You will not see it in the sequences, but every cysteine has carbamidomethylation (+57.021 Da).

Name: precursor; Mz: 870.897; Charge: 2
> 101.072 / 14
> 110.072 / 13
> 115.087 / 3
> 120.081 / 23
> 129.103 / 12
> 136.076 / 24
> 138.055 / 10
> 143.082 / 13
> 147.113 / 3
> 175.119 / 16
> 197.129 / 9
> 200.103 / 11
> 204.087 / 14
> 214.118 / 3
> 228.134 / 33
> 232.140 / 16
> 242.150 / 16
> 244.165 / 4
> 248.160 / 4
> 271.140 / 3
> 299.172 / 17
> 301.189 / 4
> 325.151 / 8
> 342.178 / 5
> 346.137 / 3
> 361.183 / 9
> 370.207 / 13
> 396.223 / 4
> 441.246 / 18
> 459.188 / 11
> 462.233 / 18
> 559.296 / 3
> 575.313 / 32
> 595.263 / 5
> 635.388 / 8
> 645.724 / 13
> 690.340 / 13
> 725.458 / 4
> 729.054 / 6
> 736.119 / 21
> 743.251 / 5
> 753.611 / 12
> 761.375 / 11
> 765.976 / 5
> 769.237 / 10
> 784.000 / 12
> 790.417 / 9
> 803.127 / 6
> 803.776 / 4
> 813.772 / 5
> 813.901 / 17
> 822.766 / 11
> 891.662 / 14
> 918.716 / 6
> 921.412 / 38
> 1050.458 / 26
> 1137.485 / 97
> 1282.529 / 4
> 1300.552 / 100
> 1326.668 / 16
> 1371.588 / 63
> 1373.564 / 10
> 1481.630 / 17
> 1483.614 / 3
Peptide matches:
- AAVQAYSECADLTEGR (secure, 99%)
Molecular formula: C71H113N21O28S | Calculated mass: 1739.7785 Da | Cleavages seen: 14 of 15 | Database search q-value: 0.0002 | From protein: Uncharacterized protein (Tb11.01.1670, Q383T8) | Precursor neutral mass: 1739.779 Da
Assignments: 1300.552 is y11, 1137.485 is y10, 1371.588 is y12, 921.412 is y8, 228.134 is VQ internal, 575.313 is y5, 1050.458 is y9, 136.076 is Imm-Y, 441.246 is b5, 462.233 is y4, 299.172 is AVQ internal, 1481.630 is y13-18, 175.119 is y1, 242.150 is b3, 232.140 is y2, 101.072 is Imm-Q, 370.207 is b4, 690.340 is y6, 143.082 is b2, 761.375 is y7, 200.103 is QA internal, 361.183 is y3, 1282.529 is y11-18, 115.087 is a2

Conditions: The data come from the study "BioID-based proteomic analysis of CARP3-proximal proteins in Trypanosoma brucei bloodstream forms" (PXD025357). The analysed material came from Trypanosoma brucei. Recorded for this sample: material: cells; time: bloodstream form. The proteins underwent trypsin digestion. Run on Q Exactive. Multiply charged fragments may be listed at their singly charged m/z, since the data were charge-deconvoluted.